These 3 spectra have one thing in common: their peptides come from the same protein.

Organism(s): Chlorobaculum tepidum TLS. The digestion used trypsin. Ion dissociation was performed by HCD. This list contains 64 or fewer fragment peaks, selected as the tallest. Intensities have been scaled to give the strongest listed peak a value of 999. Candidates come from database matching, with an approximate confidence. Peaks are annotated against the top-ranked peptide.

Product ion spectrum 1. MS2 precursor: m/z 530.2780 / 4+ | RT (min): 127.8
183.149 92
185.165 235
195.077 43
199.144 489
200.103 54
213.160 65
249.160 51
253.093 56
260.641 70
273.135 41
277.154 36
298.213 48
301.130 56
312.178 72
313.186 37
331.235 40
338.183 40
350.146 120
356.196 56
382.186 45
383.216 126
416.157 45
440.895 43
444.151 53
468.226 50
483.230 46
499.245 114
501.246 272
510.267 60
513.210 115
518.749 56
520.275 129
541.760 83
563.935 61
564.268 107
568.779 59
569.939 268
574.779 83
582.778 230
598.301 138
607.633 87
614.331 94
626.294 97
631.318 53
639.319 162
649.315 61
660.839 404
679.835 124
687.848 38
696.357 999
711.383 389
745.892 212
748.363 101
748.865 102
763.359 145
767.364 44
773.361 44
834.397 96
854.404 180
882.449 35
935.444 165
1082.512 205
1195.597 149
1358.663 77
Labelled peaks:
b2	199.144
y14^3+	569.939
y9	1082.512
y14^2+	854.404
y8	935.444
y10	1195.597
y6	763.359
y10^2+	598.301
y4	520.275
y3	383.216
y11^2+	679.835
internal PDH	350.146
internal PDHY	513.210
y12^3+	499.245
y12^2+ isotope	748.865
y12^2+	748.363
internal PDHYI	626.294
y7	834.397
y15^3+	607.633
y9^2+	541.760
y11	1358.663
y2	312.178
y4^2+	260.641
y5	649.315
y8^2+	468.226
b3	298.213
y6^2+	382.186
internal DHY	416.157
internal PDHYIF	773.361
Proposed peptides:
  VVVLPDHYIFTANEHAHR (99%)

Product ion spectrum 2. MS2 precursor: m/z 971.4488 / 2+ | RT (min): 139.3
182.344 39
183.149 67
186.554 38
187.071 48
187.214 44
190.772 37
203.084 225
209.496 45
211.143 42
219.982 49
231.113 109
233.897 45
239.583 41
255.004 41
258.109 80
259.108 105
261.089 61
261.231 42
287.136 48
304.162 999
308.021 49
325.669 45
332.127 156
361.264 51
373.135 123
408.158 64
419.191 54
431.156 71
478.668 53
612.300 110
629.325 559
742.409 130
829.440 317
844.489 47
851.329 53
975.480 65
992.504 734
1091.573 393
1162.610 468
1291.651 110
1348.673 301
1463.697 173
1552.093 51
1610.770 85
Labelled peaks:
y2	304.162
y8	992.504
y5	629.325
y10	1162.610
y9	1091.573
y7	829.440
y12	1348.673
b2	203.084
y13	1463.697
b3	332.127
y6	742.409
internal DGEA	373.135
y11	1291.651
y5-NH3	612.300
y14	1610.770
internal GEA	258.109
internal LP-CO	183.149
y8-NH3	975.480
internal MEF	408.158
internal ME	261.089
y3	419.191
b8	851.329
internal GE	187.071
y2-NH3	287.136
internal LP	211.143
Proposed peptides:
  AMEFDGEAVYSLPIDER (99%)

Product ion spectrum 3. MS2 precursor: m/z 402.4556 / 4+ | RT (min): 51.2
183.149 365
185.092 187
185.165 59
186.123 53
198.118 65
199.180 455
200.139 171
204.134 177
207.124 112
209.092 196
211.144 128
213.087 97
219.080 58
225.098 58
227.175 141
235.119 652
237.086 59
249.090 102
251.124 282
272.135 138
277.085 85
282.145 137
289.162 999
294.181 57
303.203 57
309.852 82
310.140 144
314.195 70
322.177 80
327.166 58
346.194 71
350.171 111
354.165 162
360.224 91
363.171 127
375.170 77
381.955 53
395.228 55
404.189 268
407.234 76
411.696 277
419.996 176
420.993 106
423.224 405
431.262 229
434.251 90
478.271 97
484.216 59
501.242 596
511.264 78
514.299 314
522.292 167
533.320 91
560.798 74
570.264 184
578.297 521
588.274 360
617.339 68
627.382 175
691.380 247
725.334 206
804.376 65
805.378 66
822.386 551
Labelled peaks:
y2	289.162
internal PH	235.119
y4	501.242
y7	822.386
b4-CH4SO	423.224
internal PI-CO	183.149
y5	588.274
y4^2+	251.124
y7^2+	411.696
y3	404.189
y6	725.334
internal SP	185.092
y5-H2O	570.264
internal AK	200.139
b5-CH4SO	522.292
y6-H2O^2+	354.165
b3-CH4SO	310.140
y2-NH3	272.135
internal PI	211.144
y6^2+	363.171
internal PH-CO	207.124
a2	249.090
b2-CH4SO	213.087
internal AKPH	434.251
b2	277.085
y9^2+	511.264
y10^2+	560.798
y11^2+	617.339
y7-H2O isotope	805.378
y7-H2O	804.376
y4-NH3	484.216
internal HS	225.098
Proposed peptides:
  M[Oxidation]EPIVAKPHSPDNR (99%)

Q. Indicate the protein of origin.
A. 3-isopropylmalate dehydratase, large subunit, putative (CT0614, Q8KER8).

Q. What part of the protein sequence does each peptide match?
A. VVVLPDHYIFTANEHAHR (62-79), AMEFDGEAVYSLPIDER (200-216), MEPIVAKPHSPDNR (273-286).

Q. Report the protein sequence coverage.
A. Residues covered: 49; residues in the protein: 431; coverage: 11%.